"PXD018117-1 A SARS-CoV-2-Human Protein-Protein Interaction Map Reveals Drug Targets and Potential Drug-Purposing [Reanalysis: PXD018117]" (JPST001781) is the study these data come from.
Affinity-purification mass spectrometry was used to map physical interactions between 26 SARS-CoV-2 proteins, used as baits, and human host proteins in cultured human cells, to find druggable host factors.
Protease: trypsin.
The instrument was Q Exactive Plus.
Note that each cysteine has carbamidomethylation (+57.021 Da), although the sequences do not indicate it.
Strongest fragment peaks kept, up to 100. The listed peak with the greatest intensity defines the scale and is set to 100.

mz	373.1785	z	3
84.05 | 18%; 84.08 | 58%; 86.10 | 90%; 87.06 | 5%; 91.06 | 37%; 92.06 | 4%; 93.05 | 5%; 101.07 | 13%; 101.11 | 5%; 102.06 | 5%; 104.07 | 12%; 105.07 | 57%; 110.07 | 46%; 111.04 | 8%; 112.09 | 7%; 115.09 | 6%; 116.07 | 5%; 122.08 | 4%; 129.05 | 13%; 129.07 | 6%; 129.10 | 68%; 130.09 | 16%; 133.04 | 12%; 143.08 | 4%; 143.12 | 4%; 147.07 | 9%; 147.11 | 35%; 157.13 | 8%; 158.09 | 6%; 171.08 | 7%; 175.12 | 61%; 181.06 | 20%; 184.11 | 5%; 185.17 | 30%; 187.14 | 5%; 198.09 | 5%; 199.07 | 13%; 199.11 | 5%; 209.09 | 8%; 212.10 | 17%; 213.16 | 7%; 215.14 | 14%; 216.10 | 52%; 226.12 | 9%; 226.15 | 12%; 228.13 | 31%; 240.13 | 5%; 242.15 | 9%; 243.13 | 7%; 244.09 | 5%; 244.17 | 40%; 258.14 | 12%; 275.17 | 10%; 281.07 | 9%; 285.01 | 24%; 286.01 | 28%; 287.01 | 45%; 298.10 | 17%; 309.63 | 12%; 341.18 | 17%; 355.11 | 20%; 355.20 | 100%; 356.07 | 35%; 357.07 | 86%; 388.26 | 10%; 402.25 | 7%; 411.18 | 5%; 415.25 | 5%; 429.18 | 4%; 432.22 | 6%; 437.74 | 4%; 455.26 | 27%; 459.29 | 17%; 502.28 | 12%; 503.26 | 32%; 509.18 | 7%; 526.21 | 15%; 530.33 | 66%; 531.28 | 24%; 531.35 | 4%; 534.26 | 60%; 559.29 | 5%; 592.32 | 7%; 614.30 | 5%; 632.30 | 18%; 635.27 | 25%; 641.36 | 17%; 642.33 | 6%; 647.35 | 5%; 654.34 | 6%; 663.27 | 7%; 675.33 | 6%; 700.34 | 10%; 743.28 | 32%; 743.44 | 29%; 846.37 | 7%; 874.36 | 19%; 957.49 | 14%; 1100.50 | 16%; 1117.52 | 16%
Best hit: CHIDHPNPK
Confidence in the match: very high
Formula: C47H72N16O14S
Monoisotopic mass: 1116.5135 Da
Share of listed intensity explained: 32%
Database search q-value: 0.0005
Assignments: 84.08 [immonium K-17] | 86.10 [immonium L/I] | 87.06 [immonium N] | 101.11 [immonium K] | 110.07 [immonium H] | 129.10 [y1-18] | 130.09 [y1-17] | 133.04 [a1] | 147.11 [y1] | 226.15 [y2-18] | 228.13 [y4^2+] | 244.17 [y2] | 298.10 [b2] | 341.18 [y3-17] | 411.18 [b3] | 429.18 [b7-17^2+] | 455.26 [y4] | 526.21 [b4] | 592.32 [y5] | 635.27 [a5] | 663.27 [b5] | 846.37 [a7] | 874.36 [b7] | 957.49 [y8] | 1117.52 [parent]